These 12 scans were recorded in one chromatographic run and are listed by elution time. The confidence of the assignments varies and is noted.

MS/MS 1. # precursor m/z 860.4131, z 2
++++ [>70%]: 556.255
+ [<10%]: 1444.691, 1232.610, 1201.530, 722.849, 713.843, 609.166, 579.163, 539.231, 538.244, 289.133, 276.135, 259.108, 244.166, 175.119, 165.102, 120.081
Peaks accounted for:
120.081,Imm-F
244.166,y2
259.108,b2-NH3
276.135,b2
713.843,y14-H2O 2+
722.849,y14 2+
1232.610,y12
1444.691,y14
Interpretation: FQPDGESDESGAKKPK (uncertain)

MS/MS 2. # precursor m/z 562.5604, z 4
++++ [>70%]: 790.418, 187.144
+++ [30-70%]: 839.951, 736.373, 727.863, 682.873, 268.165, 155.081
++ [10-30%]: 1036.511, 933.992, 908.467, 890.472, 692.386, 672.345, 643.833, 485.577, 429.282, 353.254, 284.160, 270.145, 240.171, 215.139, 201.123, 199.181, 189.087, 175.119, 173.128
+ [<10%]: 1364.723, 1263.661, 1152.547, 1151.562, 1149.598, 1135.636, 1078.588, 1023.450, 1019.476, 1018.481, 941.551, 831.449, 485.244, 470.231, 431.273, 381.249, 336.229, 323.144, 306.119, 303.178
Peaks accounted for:
155.081,b2
173.128,int LS-CO
189.087,int ST
201.123,int LS
240.171,a3
268.165,b3
323.144,int QGH
353.254,a4
381.249,b4
429.282,y4
682.873,y13 2+
790.418,y15 2+
839.951,y16 2+
890.472,y17 2+
933.992,y18 2+
941.551,y9
1135.636,y11
Interpretation: GPLLSTVSQTQGHNAAQKGPKK (probable)

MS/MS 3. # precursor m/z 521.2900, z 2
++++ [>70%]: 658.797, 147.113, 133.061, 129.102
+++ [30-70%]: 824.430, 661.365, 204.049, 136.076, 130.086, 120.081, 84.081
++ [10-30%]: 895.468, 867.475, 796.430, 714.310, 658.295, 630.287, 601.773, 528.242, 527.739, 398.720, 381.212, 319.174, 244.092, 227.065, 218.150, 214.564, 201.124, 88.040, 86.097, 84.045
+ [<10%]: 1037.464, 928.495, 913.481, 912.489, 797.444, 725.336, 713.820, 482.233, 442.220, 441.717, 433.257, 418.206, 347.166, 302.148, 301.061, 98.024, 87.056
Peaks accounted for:
84.045,Imm-E-H2O
84.081,Imm-K-NH3
86.097,Imm-L/I
129.102,y1-H2O
130.086,y1-NH3
136.076,Imm-Y
147.113,y1
201.124,y2-NH3
218.150,y2
381.212,y3
433.257,b3
661.365,b5
796.430,a6
824.430,b6
867.475,a7
895.468,b7
928.495,y7
Interpretation: LYRVEYAK (secure)

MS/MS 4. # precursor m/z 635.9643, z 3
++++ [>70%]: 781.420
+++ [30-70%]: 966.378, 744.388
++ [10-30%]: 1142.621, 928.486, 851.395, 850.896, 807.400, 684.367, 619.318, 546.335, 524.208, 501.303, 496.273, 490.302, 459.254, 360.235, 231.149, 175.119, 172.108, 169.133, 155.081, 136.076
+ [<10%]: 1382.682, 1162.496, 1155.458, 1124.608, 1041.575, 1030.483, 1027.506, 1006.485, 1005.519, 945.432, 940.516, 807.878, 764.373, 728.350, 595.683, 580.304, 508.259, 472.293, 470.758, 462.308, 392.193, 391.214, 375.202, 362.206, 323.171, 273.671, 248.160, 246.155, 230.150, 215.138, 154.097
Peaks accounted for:
230.150,y2-H2O
248.160,y2
470.758,y9 2+
501.303,y5
524.208,b5
744.388,y7
940.516,y9
966.378,b9
1162.496,b11
1382.682,y13
Interpretation: DAEAHPSEEPVNEGPVTK (probable)
Another precursor seems to contribute: KTLFPPQPQSK (2+, m/z 635.86): y3 362.206, y4 459.254, b4 490.302, y6 684.367, y7 781.420, y8 928.486, y9 1041.575, b10 1124.608, y10 1142.621

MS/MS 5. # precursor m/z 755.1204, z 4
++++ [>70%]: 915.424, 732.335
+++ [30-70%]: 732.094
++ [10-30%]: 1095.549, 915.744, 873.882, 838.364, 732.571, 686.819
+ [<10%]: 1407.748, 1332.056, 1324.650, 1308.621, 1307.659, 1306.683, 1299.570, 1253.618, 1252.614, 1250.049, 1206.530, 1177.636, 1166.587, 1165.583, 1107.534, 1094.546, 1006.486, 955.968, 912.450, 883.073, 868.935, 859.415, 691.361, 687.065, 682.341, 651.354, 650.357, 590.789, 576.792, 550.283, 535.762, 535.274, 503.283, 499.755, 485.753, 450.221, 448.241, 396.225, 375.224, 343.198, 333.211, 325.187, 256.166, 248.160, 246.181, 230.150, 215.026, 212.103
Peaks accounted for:
230.150,b2
248.160,y2
859.415,b8
868.935,y17 2+
912.450,y18 2+
955.968,y19 2+
1006.486,b9
1107.534,b10
1177.636,y11
1306.683,y12
Interpretation: TKSENGLEFTSSGSANTETTKVNGSLETK (probable)
Another precursor seems to contribute: LAASASTQQFQEVK (2+, m/z 754.39): y2 246.181, b3 256.166, b4 343.198, y3 375.224, y4 503.283, y9 1094.546, y10 1165.583, y11 1252.614

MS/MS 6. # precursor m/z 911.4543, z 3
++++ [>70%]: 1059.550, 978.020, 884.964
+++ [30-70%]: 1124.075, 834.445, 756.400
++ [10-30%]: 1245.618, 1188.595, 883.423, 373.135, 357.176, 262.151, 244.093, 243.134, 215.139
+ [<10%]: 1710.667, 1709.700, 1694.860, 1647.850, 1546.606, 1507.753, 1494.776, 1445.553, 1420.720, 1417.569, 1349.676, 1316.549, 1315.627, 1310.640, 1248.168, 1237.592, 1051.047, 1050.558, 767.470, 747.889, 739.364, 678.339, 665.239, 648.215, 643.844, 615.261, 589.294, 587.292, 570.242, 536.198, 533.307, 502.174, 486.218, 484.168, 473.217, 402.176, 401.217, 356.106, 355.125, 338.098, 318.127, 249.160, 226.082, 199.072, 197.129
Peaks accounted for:
197.129,int VP
215.139,a2
226.082,int EN-H2O
243.134,b2
244.093,int EN
262.151,y2
318.127,int TES
355.125,int ENE-H2O
357.176,b3
373.135,int ENE
486.218,b4
536.198,int NEEY
589.294,y5
615.261,b5
643.844,y12 2+
747.889,y14-NH3 2+
756.400,y14 2+
834.445,y16 2+
884.964,y17 2+
978.020,y19 2+
1059.550,y20 2+
1124.075,y21 2+
1188.595,y22 2+
1245.618,y23 2+
1494.776,y14-NH3
Interpretation: IENEEYSVTGVPQLTGGNRVPTESR (secure)

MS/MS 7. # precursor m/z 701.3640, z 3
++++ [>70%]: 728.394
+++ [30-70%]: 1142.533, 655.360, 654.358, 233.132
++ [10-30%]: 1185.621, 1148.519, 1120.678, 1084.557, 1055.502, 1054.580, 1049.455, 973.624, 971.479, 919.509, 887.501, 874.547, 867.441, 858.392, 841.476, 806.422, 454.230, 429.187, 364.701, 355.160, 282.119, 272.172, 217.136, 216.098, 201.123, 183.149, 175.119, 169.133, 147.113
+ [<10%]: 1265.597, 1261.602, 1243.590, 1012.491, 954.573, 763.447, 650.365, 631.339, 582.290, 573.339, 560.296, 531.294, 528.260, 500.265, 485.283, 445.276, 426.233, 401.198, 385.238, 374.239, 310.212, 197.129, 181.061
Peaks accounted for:
147.113,y1
355.160,int PADA
364.701,y7 2+
374.239,y3
445.276,y4
454.230,int PADAV
582.290,int PADAVQ
631.339,y6
728.394,y7
841.476,y8
1049.455,b10
1148.519,b11
1243.590,b12-H2O
1261.602,b12
Interpretation: EKENSEGAFGVLLPADAVQK (probable)

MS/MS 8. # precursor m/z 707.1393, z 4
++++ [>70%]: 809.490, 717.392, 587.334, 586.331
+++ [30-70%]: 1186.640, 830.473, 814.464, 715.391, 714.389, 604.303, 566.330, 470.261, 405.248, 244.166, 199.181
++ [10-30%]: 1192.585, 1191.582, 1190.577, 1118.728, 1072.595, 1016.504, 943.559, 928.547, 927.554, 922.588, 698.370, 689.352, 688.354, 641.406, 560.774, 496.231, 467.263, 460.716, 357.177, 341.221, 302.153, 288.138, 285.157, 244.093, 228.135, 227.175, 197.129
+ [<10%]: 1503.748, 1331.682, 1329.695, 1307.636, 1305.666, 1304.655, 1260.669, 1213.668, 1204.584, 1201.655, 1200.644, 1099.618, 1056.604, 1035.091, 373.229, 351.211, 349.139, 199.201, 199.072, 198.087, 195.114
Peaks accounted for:
244.166,y2
288.138,b3
405.248,y8 2+
809.490,y8
Interpretation: VGMLLDEASGVNKHQQPVLPAGLQVPK (uncertain)

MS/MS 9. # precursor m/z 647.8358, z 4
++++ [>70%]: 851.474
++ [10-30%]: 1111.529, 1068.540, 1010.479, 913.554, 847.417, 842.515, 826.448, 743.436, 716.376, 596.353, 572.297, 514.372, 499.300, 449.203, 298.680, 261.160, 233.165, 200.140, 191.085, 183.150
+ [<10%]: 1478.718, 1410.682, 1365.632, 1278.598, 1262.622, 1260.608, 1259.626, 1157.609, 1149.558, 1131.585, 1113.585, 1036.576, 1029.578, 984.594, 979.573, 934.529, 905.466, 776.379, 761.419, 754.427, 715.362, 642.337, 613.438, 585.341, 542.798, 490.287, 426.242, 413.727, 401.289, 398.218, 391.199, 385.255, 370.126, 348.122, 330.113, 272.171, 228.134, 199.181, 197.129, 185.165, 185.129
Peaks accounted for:
191.085,a2
228.134,int IGG
298.680,y6 2+
330.113,b3-H2O
348.122,b3
426.242,y9 2+
490.287,y10 2+
499.300,y5
596.353,y6
754.427,y8
761.419,y16 2+
826.448,y17-NH3 2+
851.474,y9
934.529,y19 2+
979.573,y10
Interpretation: MSEMELKAFGSGIDIKPGTPPIGGR (probable)
Another precursor seems to contribute: ATQTLQANEAANDVLILR (3+, m/z 647.69): y3 401.289, y4 514.372, y5 613.438, y7 842.515, y8 913.554

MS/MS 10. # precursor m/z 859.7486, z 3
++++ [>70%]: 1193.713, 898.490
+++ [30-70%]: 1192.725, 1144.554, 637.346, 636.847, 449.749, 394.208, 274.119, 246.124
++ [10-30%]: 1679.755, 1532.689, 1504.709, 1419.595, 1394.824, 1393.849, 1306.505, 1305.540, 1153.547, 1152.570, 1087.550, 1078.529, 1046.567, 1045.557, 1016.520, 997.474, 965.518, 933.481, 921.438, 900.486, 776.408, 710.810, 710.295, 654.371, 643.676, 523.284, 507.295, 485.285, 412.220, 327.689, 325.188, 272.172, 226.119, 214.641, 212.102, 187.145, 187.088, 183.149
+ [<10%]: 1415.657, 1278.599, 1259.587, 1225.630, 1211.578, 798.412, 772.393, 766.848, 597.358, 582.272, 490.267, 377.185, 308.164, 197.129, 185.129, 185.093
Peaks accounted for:
214.641,y3 2+
246.124,a2
272.172,y2
274.119,b2
327.689,y5 2+
449.749,y7 2+
523.284,y8 2+
636.847,y10 2+
637.346,y5-NH3
654.371,y5
710.295,b12 2+
766.848,b13 2+
898.490,y7
1045.557,y8
1046.567,y8 M+1
1078.529,y18-NH3 2+
1152.570,y19 2+
1153.547,b19 2+
1305.540,b11
1419.595,b12
1532.689,b13
1679.755,b14
Interpretation: SWMEDSLNRADNIFPFPERPR (probable)

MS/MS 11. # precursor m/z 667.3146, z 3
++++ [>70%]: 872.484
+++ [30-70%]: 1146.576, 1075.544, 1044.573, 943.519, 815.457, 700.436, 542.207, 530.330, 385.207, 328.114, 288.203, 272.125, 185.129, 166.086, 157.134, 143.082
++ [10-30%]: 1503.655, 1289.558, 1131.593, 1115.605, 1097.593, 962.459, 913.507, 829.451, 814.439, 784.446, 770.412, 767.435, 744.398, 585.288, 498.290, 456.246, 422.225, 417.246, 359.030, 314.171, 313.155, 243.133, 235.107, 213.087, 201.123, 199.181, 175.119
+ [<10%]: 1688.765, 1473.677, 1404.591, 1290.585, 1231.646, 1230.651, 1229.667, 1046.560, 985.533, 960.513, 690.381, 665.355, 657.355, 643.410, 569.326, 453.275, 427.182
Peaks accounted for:
157.134,a2
166.086,y1
185.129,b2
313.155,y2
960.513,b8
1075.544,b9
1146.576,b10
1473.677,b13
Interpretation: AIVEYRDLDAPDDVDFF (probable)
Another precursor seems to contribute: AAELIANSLATAGDGLIELR (3+, m/z 666.70): b2 143.082, y1 175.119, b3 272.125, y2 288.203, b4 385.207, y3 417.246, b5 498.290, y4 530.330, b6 569.326, y5 643.410, y6 700.436, y7 815.457, y8 872.484, y9 943.519, y10 1044.573, y11 1115.605

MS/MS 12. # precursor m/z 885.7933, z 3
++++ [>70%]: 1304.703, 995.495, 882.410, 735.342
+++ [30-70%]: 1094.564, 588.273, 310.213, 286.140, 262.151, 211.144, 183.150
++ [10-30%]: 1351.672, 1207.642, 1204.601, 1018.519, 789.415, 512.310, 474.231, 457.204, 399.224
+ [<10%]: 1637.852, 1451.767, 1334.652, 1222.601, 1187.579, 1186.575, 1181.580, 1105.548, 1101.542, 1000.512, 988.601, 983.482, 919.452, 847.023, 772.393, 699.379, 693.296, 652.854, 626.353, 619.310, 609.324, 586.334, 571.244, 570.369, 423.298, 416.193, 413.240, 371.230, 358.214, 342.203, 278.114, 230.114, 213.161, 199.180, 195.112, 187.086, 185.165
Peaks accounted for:
183.150,int PI-CO
185.165,int IV-CO
211.144,int PI
213.161,int IV
230.114,int TQ
262.151,y2
278.114,int NY
286.140,b3
310.213,int PIV
342.203,int DLL
358.214,int FPI
371.230,a4
399.224,b4
416.193,int TQW
423.298,int PIVI
457.204,y4-NH3
474.231,y4
512.310,b5
570.369,int PIVIF
571.244,y5-NH3
588.273,y5
609.324,b6-NH3
626.353,b6
652.854,y11 2+
735.342,y6
772.393,b7-NH3
789.415,b7
882.410,y7
995.495,y8
1000.512,b9-H2O
1018.519,b9
1094.564,y9
1187.579,b10-NH3
1204.601,b10
1207.642,y10
1304.703,y11
1334.652,b11-NH3
1351.672,b11
1451.767,y12
1637.852,y13
Interpretation: AVDLLNYTQWFPIVIFFNPDSR (secure)

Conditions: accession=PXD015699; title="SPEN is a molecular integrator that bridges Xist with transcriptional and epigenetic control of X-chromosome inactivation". Biological source: Mus musculus. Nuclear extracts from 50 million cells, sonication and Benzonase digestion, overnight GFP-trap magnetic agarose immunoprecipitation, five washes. Experimental condition: material: nuclear extract; extract: GFP-trap immunoprecipitate. The enzyme used for digestion was trypsin. Fragmentation was carried out by HCD, with Q Exactive HF-X as the instrument.